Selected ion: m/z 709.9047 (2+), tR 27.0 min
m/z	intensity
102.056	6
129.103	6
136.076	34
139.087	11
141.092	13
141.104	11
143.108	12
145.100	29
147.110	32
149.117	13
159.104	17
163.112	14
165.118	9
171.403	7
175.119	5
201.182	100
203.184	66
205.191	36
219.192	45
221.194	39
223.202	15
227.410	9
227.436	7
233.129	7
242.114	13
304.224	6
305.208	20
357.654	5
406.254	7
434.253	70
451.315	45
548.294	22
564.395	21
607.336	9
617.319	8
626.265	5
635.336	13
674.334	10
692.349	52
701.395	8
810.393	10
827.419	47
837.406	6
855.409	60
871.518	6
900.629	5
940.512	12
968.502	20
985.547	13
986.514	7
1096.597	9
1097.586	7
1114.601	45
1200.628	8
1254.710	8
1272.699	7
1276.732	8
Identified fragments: 434.253 b1, 855.409 b5, 692.349 b4, 827.419 a5, 451.315 y1, 136.076 imm(Y), 548.294 b2, 564.395 y2, 968.502 b6, 305.208 cleaved tag, 635.336 b3, 985.547 y6, 674.334 b4-H2O, 607.336 a3, 617.319 b3-H2O, 701.395 prec-NH3²⁺, 406.254 a1, 871.518 y5, 837.406 b5-H2O, 102.056 imm(E)
Candidate: [iTRAQ8plex]-ENSGYLK[iTRAQ8plex]
Confidence in the match: firm
Elemental formula: C49[13C]14H103N15[15N]2O19
Calculated monoisotopic mass: 1417.8027 Da
Matched intensity: 42%
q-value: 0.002

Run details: The origin of the sample is Capra hircus. Enzymatic digestion was performed using trypsin. Measured on Q Exactive HF.